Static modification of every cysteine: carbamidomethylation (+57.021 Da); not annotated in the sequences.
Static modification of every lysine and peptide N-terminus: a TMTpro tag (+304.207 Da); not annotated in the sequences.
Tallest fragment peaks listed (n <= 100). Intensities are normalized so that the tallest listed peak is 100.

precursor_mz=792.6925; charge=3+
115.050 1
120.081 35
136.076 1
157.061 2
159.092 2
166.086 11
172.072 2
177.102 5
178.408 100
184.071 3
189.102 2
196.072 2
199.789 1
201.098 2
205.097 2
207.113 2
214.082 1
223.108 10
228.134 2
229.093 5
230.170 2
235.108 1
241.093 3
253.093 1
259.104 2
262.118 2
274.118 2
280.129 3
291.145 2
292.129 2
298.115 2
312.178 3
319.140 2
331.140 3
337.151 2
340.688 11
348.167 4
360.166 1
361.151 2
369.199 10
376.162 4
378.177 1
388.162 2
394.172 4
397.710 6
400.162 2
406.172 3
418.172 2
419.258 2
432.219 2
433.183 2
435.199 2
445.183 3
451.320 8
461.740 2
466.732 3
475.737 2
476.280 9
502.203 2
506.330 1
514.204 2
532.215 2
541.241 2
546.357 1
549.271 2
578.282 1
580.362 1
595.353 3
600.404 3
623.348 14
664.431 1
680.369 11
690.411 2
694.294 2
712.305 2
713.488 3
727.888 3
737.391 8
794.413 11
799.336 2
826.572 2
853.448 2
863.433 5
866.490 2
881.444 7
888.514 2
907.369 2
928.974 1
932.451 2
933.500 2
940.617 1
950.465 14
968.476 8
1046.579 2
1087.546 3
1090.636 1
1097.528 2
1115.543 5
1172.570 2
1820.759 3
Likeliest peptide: GGGFGGGSSFGGGSGFSGGGFGGGGF
Reliability: 0.99
Modifications: only the fixed ones
Elemental formula: C99[13C]7H143N27[15N]2O34
Calculated monoisotopic mass: 2375.0528 Da
Backbone bonds with an ion: 18 of 25
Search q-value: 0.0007
Observed mass: 2375.056 Da
Specificity: one end was not made by the enzyme
Fragment matches: {"Imm-F": 120.081, "y1": 166.086, "int(GGG)": 172.072, "y2-H2O": 205.097, "y2": 223.108, "int(GGGG)": 229.093, "int(GGGS)": 259.104, "y3-H2O": 262.118, "int(SFG-H2O)": 274.118, "y3": 280.129, "int(SFG)": 292.129, "y4-H2O": 319.140, "y4": 337.151, "y5": 394.172, "b2": 419.258, "b3": 476.280, "y6": 541.241, "a4": 595.353, "b4": 623.348, "b5": 680.369, "y9": 712.305, "b6": 737.391, "b7": 794.413, "y10": 799.336, "a8": 853.448, "b8-H2O": 863.433, "b8": 881.444, "b9-H2O": 950.465, "b9": 968.476, "a10": 1087.546, "b10-H2O": 1097.528, "b10": 1115.543, "b11": 1172.570}

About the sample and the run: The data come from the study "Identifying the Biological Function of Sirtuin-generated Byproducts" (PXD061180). In terms of species, the sample is from Homo sapiens. The sample: strain: HCT116; material: cell lysate; extract: soluble fraction after 48-58 °C heat gradient; multiplexed treatments: water control, O-acetyl-ADP-ribose, ADP-ribose, nicotinamide, NAD, AMP (1 mM each). Enzyme used for proteolysis: trypsin. Run on Orbitrap Fusion Lumos, fragmented with HCD.